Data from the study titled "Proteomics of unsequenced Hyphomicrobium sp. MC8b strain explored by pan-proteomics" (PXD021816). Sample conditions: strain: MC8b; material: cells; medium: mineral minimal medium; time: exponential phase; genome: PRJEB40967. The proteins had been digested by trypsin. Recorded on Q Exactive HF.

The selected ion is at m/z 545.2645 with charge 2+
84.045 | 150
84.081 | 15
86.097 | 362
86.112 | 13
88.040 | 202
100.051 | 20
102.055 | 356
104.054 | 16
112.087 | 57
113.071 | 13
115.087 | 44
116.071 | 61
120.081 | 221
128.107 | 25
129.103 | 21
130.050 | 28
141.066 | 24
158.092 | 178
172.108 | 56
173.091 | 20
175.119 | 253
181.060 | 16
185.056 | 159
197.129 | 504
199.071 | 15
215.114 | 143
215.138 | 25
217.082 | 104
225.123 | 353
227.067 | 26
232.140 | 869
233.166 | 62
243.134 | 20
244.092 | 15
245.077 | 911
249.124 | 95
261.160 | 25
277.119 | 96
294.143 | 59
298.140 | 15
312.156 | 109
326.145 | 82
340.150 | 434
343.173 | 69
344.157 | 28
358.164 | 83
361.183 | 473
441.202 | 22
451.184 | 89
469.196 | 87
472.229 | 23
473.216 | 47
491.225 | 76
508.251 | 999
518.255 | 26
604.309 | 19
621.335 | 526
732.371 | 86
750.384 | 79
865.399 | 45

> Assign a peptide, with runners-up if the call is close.
(-17.03)-QLDELFEGR, 0.99

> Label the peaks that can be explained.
{"a1": 84.05, "imm L/I": 86.10, "imm D": 88.04, "imm E": 102.06, "imm R-NH3": 112.09, "imm F": 120.08, "y1-NH3": 158.09, "y1": 175.12, "a2": 197.13, "y2-NH3": 215.11, "internal EL-CO": 215.14, "internal DE-CO": 217.08, "b2": 225.12, "internal DE-H2O": 227.07, "y2": 232.14, "internal LF-CO": 233.17, "internal EL": 243.13, "internal DE": 245.08, "internal FE-CO": 249.12, "internal LF": 261.16, "internal FE": 277.12, "a3": 312.16, "b3": 340.15, "y3-H2O": 343.17, "y3-NH3": 344.16, "internal LDE": 358.16, "y3": 361.18, "b4-H2O": 451.18, "b4": 469.20, "y4-NH3": 491.23, "y4": 508.25, "y5-NH3": 604.31, "y5": 621.34, "y6-H2O": 732.37, "y6": 750.38, "y7": 865.40}

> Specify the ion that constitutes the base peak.
That's y4 at m/z 508.251, in other words the last 4 residues (FEGR), charge 1+.